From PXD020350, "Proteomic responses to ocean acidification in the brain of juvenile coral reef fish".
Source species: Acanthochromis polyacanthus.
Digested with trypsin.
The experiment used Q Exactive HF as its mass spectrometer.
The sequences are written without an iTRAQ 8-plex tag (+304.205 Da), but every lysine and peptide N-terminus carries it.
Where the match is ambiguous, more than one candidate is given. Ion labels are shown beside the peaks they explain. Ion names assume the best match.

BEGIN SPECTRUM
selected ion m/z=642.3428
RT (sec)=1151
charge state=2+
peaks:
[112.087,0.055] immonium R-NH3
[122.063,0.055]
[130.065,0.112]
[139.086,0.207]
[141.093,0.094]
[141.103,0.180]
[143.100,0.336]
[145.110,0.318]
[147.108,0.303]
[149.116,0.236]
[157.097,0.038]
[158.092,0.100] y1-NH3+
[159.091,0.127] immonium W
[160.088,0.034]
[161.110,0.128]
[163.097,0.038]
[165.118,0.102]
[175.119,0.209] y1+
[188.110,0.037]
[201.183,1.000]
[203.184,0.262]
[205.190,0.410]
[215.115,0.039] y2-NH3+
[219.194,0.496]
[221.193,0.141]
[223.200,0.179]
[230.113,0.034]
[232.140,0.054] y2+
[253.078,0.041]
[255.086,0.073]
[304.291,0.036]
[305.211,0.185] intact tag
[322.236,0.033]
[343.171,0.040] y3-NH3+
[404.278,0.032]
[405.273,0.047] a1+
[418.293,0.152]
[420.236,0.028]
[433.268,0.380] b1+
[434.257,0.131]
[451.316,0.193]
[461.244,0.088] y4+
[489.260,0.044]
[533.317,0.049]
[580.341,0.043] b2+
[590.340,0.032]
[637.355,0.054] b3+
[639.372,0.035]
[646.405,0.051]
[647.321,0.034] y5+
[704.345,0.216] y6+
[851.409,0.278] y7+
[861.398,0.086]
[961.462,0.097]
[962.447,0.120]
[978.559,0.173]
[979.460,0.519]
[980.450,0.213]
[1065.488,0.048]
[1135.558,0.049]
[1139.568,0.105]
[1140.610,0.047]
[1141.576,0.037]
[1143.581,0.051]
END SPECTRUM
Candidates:
  QFGWTQGR | almost certain, 99%
Chemical formula: C51[13C]7H86N17[15N]O15
Calculated mass: 1282.6725 Da
Share of listed intensity explained: 21%
Cleavages seen: 6 of 7
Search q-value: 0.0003
Measured neutral mass: 1282.671 Da
Order not fixed by the main ion series: T5-Q6